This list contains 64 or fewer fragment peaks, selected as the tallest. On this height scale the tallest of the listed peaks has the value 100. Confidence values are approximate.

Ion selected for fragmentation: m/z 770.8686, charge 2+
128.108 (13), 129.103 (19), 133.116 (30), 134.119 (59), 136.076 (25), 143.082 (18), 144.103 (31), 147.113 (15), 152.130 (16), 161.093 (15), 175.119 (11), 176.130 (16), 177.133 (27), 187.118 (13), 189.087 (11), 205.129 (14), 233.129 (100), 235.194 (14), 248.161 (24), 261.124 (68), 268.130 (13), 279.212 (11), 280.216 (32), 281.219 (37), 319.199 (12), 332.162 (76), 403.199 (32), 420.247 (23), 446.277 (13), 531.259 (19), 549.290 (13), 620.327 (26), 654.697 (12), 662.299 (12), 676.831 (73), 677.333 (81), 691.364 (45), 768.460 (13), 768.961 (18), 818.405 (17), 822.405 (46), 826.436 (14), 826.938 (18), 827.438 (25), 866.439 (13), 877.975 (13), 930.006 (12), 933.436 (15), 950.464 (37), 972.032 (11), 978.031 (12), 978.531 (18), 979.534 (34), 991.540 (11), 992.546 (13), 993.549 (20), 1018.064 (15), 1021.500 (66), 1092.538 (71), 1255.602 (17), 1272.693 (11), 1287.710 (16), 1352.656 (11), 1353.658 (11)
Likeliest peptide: STPYAAQMAAETATK
Confidence: 99%
Modifications: none; Molecular formula: C65H105N17O24S; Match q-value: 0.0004; Observed mass: 1539.723 Da; Residues whose order the peaks leave open: S1-T2
Ion assignments:
* 147.113 = y1
* 248.161 = y2
* 319.199 = y3
* 420.247 = y4
* 549.290 = y5
* 620.327 = y6
* 691.364 = y7
* 822.405 = y8
* 950.464 = y9
* 1021.500 = y10
* 1092.538 = y11
* 1255.602 = y12
* 1352.656 = y13
* 676.831 = y13(2+)
* 189.087 = b2
* 129.103 = y1-H2O
* 933.436 = y9-NH3
* 268.130 = b3-H2O
* 161.093 = a2
* 332.162 = int(PYA)
* 403.199 = int(PYAA)
* 531.259 = int(PYAAQ)
* 662.299 = int(PYAAQM)
* 136.076 = Imm-Y
* 677.333 = y13(2+)+i
* 1353.658 = y13+i

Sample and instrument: Recorded for this sample: organism: mouse cecal microbiota; treatment: 100% U-13C glucose labelling; medium: deoxygenated M9 medium with 0.3 g/L sodium thioglycolate; setting: anaerobic incubation. Digestion of the proteins employed trypsin. Acquisition: HCD on Orbitrap Fusion Lumos.